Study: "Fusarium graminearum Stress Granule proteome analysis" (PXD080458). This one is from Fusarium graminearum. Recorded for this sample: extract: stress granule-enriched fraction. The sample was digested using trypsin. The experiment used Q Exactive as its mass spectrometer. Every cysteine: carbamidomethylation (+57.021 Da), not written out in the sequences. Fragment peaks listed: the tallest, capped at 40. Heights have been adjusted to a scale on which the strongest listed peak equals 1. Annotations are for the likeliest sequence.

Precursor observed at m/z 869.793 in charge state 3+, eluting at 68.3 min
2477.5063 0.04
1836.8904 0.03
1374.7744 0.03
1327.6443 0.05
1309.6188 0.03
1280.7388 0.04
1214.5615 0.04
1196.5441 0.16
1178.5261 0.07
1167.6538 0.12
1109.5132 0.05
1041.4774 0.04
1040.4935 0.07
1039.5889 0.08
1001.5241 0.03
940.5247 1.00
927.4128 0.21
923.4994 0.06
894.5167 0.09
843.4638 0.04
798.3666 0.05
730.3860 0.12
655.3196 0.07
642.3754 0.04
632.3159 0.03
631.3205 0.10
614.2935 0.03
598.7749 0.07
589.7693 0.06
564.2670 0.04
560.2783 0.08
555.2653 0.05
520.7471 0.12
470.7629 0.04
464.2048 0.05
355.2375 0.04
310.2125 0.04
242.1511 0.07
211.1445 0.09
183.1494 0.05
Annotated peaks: [(183.1494, "internal PI-CO"), (211.1445, "internal PI"), (242.1511, "internal IQ"), (310.2125, "internal VPL"), (355.2375, "internal LLQ"), (470.7629, "y9^2"), (560.2783, "y5"), (614.2935, "y6-NH3"), (631.3205, "y6"), (730.3860, "y7"), (798.3666, "b7"), (843.4638, "y8"), (923.4994, "y9-NH3"), (927.4128, "b8"), (940.5247, "y9"), (1039.5889, "y10"), (1040.4935, "b9"), (1109.5132, "b10-H2O"), (1167.6538, "y11"), (1196.5441, "b11-H2O"), (1214.5615, "b11"), (1280.7388, "y12"), (1309.6188, "b12-H2O"), (1327.6443, "b12")]
Putative peptide: TPIQDQDELSSLLQVPLVAGS(+27.99)VNR
Match probability: 0.80
Other contenders: none found